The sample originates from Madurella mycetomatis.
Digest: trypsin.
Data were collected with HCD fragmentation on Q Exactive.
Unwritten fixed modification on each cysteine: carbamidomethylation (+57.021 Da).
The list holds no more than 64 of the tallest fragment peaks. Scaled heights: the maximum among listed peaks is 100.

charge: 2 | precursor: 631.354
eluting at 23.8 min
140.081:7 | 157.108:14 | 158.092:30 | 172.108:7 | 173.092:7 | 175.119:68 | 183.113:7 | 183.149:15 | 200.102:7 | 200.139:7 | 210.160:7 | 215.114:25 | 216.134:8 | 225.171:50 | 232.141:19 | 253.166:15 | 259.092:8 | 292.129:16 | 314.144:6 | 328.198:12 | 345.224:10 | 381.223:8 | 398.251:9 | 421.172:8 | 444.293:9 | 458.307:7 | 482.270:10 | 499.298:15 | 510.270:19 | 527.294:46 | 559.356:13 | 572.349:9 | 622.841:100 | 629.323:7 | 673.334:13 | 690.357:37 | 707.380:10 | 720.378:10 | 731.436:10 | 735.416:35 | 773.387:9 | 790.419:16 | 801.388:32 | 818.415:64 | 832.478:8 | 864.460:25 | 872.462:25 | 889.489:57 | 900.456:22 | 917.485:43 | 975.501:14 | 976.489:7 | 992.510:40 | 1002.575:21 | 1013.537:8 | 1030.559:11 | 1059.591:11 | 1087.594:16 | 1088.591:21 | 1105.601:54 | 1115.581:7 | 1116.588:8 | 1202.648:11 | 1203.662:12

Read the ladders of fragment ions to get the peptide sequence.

Precursor record: m/z 631.354 | charge 2+ | neutral mass 1260.693 Da.

Start at 19.018 (water plus a proton) and follow the y series from the C-terminus:
y1 175.119: +156.101 = R
y2 232.141: +57.022 = G
y3 345.224: +113.083 = L/I
y4 444.293: +99.069 = V
y5 572.349: +128.056 = Q
y6 735.416: +163.067 = Y
y7 864.460: +129.044 = E
y8 992.510: +128.050 = Q
y9 1105.601: +113.091 = L/I
Taking the last y ion from MH+ leaves 156.10 = R

b ions, from the N-terminus, starting at a proton (1.007):
b? 398.251: +397.244 = a gap of unknown composition
b? 527.294: +129.043 = E
b? 690.357: +163.063 = Y
b? 818.415: +128.058 = Q
b? 917.485: +99.070 = V
b? 1030.559: +113.074 = L/I
b? 1087.594: +57.035 = G
Step from the final b ion to the whole peptide (MH+ - H2O): 156.10 = R

The matching sequence is RLQEYQVIGR, which has a calculated mass of 1260.694 Da. The masses do not tell L from I, so that choice is not read from the ladders.

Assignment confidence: 99%
Ion assignments: 175.119: y(1), 232.141: y(2), 345.224: y(3), 444.293: y(4), 572.349: y(5), 735.416: y(6), 864.460: y(7), 992.510: y(8), 1105.601: y(9), 398.251: b(3), 527.294: b(4), 690.357: b(5), 818.415: b(6), 917.485: b(7), 1030.559: b(8), 1087.594: b(9), 157.108: y(1)-H2O, 158.092: y(1)-NH3, 215.114: y(2)-NH3, 328.198: y(3)-NH3, 253.166: b(2)-NH3, 381.223: b(3)-NH3, 510.270: b(4)-NH3, 673.334: b(5)-NH3, 801.388: b(6)-NH3, 900.456: b(7)-NH3, 1013.537: b(8)-NH3, 499.298: a(4), 790.419: a(6), 889.489: a(7), 1002.575: a(8), 1059.591: a(9), 622.841: precursor-NH3 2+, 292.129: internal YQ, 421.172: internal QEY, 1088.591: b(9) isotope